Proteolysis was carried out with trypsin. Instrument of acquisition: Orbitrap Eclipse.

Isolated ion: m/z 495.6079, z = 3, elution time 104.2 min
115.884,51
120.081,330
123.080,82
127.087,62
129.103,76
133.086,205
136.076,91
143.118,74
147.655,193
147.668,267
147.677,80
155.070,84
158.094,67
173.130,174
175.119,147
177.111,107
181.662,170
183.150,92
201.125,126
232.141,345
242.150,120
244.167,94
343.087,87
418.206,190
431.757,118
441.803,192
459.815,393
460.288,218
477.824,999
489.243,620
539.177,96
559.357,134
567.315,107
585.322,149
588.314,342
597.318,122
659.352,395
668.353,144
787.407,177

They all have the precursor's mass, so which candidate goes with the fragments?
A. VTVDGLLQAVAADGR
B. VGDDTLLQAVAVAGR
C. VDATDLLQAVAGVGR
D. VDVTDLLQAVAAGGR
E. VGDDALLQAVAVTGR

A. In terms of matched b and y ions, the counts are 9 for A, 2 for B, 2 for C, 2 for D and 2 for E.

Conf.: high, 99%
Fragment assignments:
mz,ion
158.09,y1-NH3
173.13,a2
175.12,y1
201.13,b2
232.14,y2
242.15,internal AVA
418.21,y4
489.24,y5
567.32,b6-H2O
585.32,b6
588.31,y6
659.35,y7
787.41,y8